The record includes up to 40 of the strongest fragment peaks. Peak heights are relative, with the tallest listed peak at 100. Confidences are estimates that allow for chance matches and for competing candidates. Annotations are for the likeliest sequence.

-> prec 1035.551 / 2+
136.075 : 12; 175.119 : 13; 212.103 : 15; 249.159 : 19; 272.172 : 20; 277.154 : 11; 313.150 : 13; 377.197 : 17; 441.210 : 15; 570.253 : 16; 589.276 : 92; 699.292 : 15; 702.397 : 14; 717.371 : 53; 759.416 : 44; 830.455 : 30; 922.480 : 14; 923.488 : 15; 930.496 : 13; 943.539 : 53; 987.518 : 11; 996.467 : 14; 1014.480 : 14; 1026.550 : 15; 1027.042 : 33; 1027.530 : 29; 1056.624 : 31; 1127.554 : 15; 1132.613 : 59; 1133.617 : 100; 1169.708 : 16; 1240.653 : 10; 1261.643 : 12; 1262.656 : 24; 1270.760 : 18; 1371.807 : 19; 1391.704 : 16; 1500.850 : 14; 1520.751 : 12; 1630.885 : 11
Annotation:
175.119 → y1
212.103 → b2
313.150 → b3
377.197 → y3
441.210 → b4
570.253 → b5
589.276 → y5
699.292 → b6
717.371 → y6
830.455 → y7
943.539 → y8
996.467 → b9-H2O
1014.480 → b9
1026.550 → prec-H2O^2+
1027.042 → prec-NH3^2+
1056.624 → y9
1127.554 → b10
1169.708 → y10
1240.653 → b11
1270.760 → y11
1371.807 → y12
1500.850 → y13
Potential peptides:
* PNTQEETTLILLKPDCVR (confident)
Elemental formula: C89H152N24O30S
Calculated monoisotopic mass: 2069.0827 Da
Bond coverage: 14 of 17
Organism: Akkermansia muciniphila
Another precursor seems to contribute: IYSGEEEEPLYGPGYLPR (2+, m/z 1035.00): y2 272.172, b2 277.154, y6 702.397, y7 759.416, y8 922.480, y10 1132.613

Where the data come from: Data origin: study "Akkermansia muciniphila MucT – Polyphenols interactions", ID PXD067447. The sample material stems from Akkermansia muciniphila ATCC BAA-835. Sample details: strain: MucT (ATCC BAA-835); material: cells; medium: basal medium; treatment: vehicle control; time: 12 h. Digestion was done with trypsin. Instrument = Orbitrap Exploris 480; fragmentation = HCD.